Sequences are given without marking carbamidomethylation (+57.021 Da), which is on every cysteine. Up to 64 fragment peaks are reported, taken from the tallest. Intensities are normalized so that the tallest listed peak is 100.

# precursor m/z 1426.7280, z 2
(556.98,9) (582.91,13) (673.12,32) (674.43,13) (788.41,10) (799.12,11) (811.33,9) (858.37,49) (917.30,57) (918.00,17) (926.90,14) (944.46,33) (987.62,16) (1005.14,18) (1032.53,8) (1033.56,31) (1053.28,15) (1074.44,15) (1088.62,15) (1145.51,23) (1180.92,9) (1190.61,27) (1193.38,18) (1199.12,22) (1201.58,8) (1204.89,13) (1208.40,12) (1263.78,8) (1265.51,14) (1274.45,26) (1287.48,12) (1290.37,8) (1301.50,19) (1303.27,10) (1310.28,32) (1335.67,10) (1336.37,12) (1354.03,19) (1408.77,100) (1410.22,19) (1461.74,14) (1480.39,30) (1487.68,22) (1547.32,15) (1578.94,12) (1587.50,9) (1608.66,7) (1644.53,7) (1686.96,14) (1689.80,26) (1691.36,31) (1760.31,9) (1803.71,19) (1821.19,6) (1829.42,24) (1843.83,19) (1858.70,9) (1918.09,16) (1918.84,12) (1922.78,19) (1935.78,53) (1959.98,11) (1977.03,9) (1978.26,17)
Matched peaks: 673.12 = y6, 788.41 = y7, 917.30 = y8, 1032.53 = y9, 1145.51 = y10, 1274.45 = y11, 1977.03 = y17, 1199.12 = y21^2, 1005.14 = b9, 1290.37 = b12, 1935.78 = b17, 1310.28 = b23^2, 1644.53 = y14-NH3, 858.37 = b8-H2O, 1074.44 = b10-H2O, 1689.80 = b15-H2O, 1803.71 = b16-NH3
Peptide call: EVVKHPSVESVVQCEIDEDVIQVSK, high, 99%
PTMs: only the fixed ones
Precursor error: +4.9 ppm
Matched intensity: 34%
Bond coverage: 11 of 24
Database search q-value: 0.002
Protein: Spermidine synthase (SRM, P19623)
Organism: Homo sapiens
Neutral mass: 2851.441 Da
Order taken from the database: E1-K4, H5-V8, S10-V12, Q13-C14, V20-V23, S24-K25

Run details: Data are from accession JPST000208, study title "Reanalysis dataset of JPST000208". The sample was sourced from Homo sapiens. Sample details: material: cultured cells; health: colorectal cancer; mixed cell lines: SW480 (non-metastatic) and SW620 (metastatic). Cleavage enzyme: trypsin. Data were collected on LTQ Orbitrap Velos. Fragment tolerance: 0.5 m/z.